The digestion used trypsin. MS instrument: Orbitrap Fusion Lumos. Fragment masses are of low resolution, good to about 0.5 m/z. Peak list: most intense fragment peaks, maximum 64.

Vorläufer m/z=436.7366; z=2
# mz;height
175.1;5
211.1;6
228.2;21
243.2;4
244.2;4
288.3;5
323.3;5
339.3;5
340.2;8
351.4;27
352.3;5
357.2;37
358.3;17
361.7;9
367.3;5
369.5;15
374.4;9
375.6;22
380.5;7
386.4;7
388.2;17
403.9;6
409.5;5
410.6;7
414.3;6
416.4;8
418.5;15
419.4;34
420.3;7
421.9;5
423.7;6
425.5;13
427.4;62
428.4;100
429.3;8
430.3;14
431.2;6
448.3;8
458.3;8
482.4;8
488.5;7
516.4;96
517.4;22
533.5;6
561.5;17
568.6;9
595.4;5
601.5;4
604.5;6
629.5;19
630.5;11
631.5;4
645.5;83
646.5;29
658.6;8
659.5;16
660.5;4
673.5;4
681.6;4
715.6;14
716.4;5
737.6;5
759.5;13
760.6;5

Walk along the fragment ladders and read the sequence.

Since the precursor at m/z 436.7366 has charge 2+, its neutral mass is 871.459 Da.

Start at 19.018 (water plus a proton) and follow the y series from the C-terminus:
y2 288.3: +269.3 = possibly L/I + R
y3 419.4: +131.1 = M
y4 516.4: +97.0 = P
y5 645.5: +129.1 = E
y6 759.5: +114.0 = N
From the last y ion up to MH+: 113.0 = L/I

b-ion ladder, read starting at the N-terminus, from a single proton (1.007):
b2 228.2: +227.2 = possibly A + R, or K/Q + V, or L/I + N
b3 357.2: +129.0 = E

These steps get as far as LNEPM{269.3}, leaving the gaps open. Each L may be isoleucine.

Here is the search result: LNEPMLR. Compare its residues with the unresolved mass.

269.3: LR, 269.185 by calculation
Whole peptide: calculated 871.459 Da, measured 871.459.

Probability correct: 99%
Explained peaks: 516.4 y4 | 645.5 y5 | 427.4 p-18^2 | 357.2 b3 | 419.4 y3 | 646.5 y5 M+1 | 517.4 y4 M+1 | 228.2 b2 | 759.5 y6 | 340.2 b3-17 | 420.3 y3 M+1 | 288.3 y2 | 760.6 y6 M+1 | 323.3 y5^2 | 339.3 b3-18